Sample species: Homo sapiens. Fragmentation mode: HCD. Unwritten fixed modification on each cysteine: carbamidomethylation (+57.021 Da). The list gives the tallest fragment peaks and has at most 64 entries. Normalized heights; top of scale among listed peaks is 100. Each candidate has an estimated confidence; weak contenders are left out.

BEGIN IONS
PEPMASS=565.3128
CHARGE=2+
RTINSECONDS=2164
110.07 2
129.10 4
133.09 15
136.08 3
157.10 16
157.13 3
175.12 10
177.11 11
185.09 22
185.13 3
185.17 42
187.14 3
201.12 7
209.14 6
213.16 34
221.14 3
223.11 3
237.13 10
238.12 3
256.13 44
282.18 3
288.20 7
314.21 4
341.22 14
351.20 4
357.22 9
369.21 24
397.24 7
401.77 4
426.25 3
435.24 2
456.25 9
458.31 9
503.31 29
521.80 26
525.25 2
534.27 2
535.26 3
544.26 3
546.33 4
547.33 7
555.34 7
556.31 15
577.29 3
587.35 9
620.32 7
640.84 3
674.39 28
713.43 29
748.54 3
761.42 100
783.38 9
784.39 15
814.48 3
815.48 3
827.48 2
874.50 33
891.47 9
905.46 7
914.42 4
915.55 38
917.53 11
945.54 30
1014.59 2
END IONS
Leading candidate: SPALSSEALVR
ID confidence: near certain, 98%
Lower-ranked matches: none
PTMs: none; Molecular formula: C48H84N14O17; Theoretical neutral mass: 1128.6139 Da; Explained intensity: 62%; Bond coverage: 8 of 10; Observed mass: 1128.611 Da; Stretches of unproven order: A8-V10
Peak labels: 157.10 a_2, 157.13 AL-CO internal, 175.12 y_1, 185.09 b_2, 185.13 AL internal, 185.17 LV-CO internal, 201.12 LS internal, 213.16 LV internal, 238.12 b_3-H2O, 256.13 b_3, 282.18 PAL internal, 341.22 a_4, 351.20 b_4-H2O, 369.21 b_4, 456.25 b_5, 458.31 y_4, 521.80 y_10++, 556.31 prec-H2O++, 587.35 y_5, 674.39 y_6, 761.42 y_7, 874.50 y_8, 945.54 y_9